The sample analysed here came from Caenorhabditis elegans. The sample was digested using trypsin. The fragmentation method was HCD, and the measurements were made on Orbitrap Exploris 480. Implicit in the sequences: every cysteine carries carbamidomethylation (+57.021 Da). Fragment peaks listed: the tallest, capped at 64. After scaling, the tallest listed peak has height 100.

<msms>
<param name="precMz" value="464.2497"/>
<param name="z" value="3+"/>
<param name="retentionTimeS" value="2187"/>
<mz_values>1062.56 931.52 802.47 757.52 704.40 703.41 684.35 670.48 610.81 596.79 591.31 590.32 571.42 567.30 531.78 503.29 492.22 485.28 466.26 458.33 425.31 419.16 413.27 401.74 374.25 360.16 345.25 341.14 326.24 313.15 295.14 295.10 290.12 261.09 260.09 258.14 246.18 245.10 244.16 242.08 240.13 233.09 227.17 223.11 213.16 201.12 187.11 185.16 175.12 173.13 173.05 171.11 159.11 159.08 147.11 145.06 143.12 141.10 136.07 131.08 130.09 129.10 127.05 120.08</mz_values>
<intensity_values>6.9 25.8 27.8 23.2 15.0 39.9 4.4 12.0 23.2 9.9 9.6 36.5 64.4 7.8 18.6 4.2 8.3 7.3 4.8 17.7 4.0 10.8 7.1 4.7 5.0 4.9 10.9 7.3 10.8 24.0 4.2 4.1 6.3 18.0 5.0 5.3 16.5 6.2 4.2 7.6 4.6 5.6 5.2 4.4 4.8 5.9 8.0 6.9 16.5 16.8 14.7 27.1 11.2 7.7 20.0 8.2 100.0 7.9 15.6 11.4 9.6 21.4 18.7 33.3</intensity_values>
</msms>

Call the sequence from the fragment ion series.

Since the precursor at m/z 464.2497 has charge 3+, its neutral mass is 1389.727 Da.

The y ions, taken from the C-terminus, build up from water plus a proton (19.018):
y1 175.12: +156.10 = R
y3 374.25: +199.13 = a gap (could be A + K, in either order)
y4 503.29: +129.04 = E
y5 590.32: +87.03 = S
y6 703.41: +113.09 = L/I
y7 802.47: +99.06 = V
y8 931.52: +129.05 = E
y9 1062.56: +131.04 = M
Spacing between the final y ion and MH+: 328.17 = residues left unassigned

The b-ion series, read from the N-terminus, with a start of 1.007 (one proton):
b2 171.11: +170.10 = a gap (could be A + V, or G + L/I, in either order)
b3 258.14: +87.03 = S

From b 258.14, y 1062.56 and the neutral mass: 71.04 = A

So far the sequence reads {170.10}SAMEVLSE{199.13}R, with masses in place of the unread parts. Mass does not tell L from I, so L stands for either.

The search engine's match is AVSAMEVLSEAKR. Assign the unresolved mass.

- AV: calculated 170.106, observed 170.10
- AK: calculated 199.132, observed 199.13
Total: 1389.729 Da calculated, 1389.727 Da from the precursor.

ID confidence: 99%
Annotated peaks: a2 (143.12); y6 (703.41); y5 (590.32); y7 (802.47); b2 (171.11); y8 (931.52); y11++ (610.81); y9++ (531.78); y1 (175.12); int(SAME) (419.16); y10++ (567.30); y4-H2O (485.28); y9 (1062.56); int(SAM) (290.12); b3 (258.14); y3 (374.25); int(MEV) (360.16); y8++ (466.26); y7++ (401.74); b3-H2O (240.13); y4 (503.29)